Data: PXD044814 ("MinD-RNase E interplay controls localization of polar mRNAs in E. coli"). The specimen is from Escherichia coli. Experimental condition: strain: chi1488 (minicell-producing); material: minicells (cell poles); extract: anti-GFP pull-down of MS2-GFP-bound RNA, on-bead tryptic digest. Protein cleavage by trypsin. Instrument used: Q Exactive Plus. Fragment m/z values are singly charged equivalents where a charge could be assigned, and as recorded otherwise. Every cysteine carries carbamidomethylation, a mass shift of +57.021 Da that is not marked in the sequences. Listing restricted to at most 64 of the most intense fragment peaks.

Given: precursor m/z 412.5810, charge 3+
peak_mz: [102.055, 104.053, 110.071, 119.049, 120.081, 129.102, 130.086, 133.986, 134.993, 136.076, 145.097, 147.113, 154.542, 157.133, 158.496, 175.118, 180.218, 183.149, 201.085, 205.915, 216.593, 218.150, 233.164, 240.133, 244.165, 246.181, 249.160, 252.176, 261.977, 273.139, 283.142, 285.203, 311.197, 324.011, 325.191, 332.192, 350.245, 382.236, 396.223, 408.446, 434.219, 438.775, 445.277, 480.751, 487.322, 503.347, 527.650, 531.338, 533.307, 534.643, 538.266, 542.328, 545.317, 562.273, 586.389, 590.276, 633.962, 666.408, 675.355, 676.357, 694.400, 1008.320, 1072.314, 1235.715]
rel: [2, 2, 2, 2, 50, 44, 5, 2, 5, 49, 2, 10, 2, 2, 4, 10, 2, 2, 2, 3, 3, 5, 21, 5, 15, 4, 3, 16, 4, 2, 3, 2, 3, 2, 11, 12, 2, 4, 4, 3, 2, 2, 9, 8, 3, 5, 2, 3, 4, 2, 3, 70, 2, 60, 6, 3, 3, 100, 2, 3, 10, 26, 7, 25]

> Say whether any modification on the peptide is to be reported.
Modifications to report: none.

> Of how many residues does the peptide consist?
Residues: 10.

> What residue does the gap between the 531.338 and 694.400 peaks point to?
They sit 163.062 apart, and that matches tyrosine (Y) (residue mass 163.063).

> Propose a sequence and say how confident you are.
#1 RKVFYPLNAK (confidence 0.99)

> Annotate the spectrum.
Imm-F (120.081), y1-H2O (129.102), y1-NH3 (130.086), Imm-Y (136.076), y1 (147.113), y2 (218.150), b2 (285.203), y3 (332.192), internal PLNA (396.223), y4 (445.277), a4 (503.347), b4 (531.338), y5 (542.328), b9 2+ (545.317), a5 (666.408), b5 (694.400), prec (1235.715)

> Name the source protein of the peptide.
Uncharacterized protein YieL (yieL, P31471), residues 237 to 246.